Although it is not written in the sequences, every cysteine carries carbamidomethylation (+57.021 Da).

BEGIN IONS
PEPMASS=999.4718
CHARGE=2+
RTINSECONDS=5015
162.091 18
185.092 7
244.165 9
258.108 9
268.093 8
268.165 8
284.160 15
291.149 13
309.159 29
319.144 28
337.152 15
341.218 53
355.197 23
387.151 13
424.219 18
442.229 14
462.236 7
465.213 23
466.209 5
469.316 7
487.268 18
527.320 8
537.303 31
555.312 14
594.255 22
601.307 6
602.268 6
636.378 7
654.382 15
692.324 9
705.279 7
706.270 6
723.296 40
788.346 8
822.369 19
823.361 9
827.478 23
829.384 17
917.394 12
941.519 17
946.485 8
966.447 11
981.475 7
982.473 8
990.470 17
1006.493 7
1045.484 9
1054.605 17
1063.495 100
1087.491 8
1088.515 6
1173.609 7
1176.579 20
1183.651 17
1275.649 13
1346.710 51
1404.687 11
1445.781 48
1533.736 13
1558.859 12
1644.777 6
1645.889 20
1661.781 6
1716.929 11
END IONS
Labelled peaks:
462.236 y(3)
692.324 y(5)
829.384 y(6)
966.447 y(7)
1063.495 y(8)
1176.579 y(9)
1275.649 y(10)
1404.687 y(11)
1533.736 y(12)
1661.781 y(13)
337.152 b(2)
465.213 b(3)
594.255 b(4)
723.296 b(5)
822.369 b(6)
1045.484 y(8)-H2O
1644.777 y(13)-NH3
319.144 b(2)-H2O
705.279 b(5)-H2O
706.270 b(5)-NH3
162.091 a(1)
309.159 a(2)
990.470 precursor-H2O²⁺
258.108 int. QE
387.151 int. QEE
602.268 int. PHHTE
788.346 int. PHHTEW
Call: [+42.0106]-FFQEEVIPHHTEWEK, 80%

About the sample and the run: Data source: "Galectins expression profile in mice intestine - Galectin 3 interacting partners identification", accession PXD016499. Derived from Mus musculus. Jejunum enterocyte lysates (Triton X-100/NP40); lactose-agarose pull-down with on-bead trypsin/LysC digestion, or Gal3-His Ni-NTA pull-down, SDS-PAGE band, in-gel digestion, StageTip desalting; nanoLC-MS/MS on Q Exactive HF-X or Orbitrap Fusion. Conditions of this sample: strain: C57BL/6; material: jejunum enterocytes. enzyme=trypsin. Fragmentation mode: HCD.